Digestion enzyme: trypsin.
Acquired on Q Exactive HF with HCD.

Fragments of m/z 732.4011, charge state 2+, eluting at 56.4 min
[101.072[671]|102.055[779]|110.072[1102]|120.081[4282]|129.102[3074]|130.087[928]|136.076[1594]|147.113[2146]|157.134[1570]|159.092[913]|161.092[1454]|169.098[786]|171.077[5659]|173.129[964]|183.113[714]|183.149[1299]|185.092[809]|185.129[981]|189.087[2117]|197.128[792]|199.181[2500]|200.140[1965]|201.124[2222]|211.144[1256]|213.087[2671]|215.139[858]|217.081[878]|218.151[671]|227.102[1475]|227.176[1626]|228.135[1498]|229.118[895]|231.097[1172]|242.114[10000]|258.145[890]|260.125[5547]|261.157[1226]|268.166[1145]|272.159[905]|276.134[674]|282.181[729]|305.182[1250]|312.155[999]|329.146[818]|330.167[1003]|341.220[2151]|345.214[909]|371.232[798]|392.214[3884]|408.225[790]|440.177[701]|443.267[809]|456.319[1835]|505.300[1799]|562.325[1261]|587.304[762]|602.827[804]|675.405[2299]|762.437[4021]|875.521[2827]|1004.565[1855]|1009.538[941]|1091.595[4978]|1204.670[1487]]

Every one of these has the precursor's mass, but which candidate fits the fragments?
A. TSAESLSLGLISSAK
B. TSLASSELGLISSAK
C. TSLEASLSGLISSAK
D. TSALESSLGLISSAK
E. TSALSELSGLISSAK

E, TSALSELSGLISSAK. b and y ions matched: 10 for A, 9 for B, 9 for C, 11 for D and 13 for E.

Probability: 99%
Identified fragments: Imm-E (102.055); y1-18 (129.102); y1-17 (130.087); y1 (147.113); AL-28 internal (157.134); a2 (161.092); b2-18 (171.077); AL internal (185.129); b2 (189.087); LI-28 internal (199.181); y2-18 (200.140); y2-17 (201.124); SE internal (217.081); y2 (218.151); LI internal (227.176); b3-18 (242.114); LSG internal (258.145); b3 (260.125); SAL internal (272.159); y3 (305.182); LSE-18 internal (312.155); LSE internal (330.167); LSGL internal (371.232); y4 (392.214); y5 (505.300); y7 (675.405); y8 (762.437); y9 (875.521); y10 (1004.565); y11 (1091.595); y12 (1204.670)